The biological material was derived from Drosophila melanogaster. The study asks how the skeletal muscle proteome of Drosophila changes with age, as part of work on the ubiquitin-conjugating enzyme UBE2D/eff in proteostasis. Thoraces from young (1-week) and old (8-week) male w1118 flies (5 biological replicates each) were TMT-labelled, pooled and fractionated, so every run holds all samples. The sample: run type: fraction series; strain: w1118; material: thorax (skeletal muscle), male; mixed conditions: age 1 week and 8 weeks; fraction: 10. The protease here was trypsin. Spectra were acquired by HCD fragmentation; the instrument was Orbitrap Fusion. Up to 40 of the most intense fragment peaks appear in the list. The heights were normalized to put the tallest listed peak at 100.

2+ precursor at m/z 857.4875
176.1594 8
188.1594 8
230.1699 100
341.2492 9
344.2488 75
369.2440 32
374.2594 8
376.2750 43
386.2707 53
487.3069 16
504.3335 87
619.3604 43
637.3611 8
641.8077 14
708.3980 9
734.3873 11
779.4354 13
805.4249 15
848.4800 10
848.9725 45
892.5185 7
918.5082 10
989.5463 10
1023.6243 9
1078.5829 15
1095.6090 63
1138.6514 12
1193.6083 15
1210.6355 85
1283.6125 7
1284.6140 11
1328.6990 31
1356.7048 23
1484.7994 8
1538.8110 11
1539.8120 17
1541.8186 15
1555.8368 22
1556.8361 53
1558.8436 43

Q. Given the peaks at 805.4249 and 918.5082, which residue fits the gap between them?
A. gap=113.0833; residue=leucine or isoleucine (L/I); residue mass=113.0841

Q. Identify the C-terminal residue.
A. Lysine [K].

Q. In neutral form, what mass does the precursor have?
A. Evaluating 2 × (m/z − 1.00728) gives 1712.960 Da.

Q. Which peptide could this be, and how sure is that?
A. [TMT6plex]-RPGNAALADDQK[TMT6plex]
Probability: 99%
Other contenders: none found

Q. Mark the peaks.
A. cleaved tag at 230.1699 | y_1 at 376.2750 | b_1 at 386.2707 | y_2-NH3 at 487.3069 | y_2 at 504.3335 | y_3 at 619.3604 | b_4-NH3 at 637.3611 | b_5-NH3 at 708.3980 | y_4 at 734.3873 | b_6-NH3 at 779.4354 | y_5 at 805.4249 | parent-H2O²⁺ at 848.4800 | parent-NH3²⁺ at 848.9725 | b_7-NH3 at 892.5185 | y_6 at 918.5082 | y_7 at 989.5463 | b_9-NH3 at 1078.5829 | b_9 at 1095.6090 | b_10-NH3 at 1193.6083 | b_10 at 1210.6355 | y_11 at 1328.6990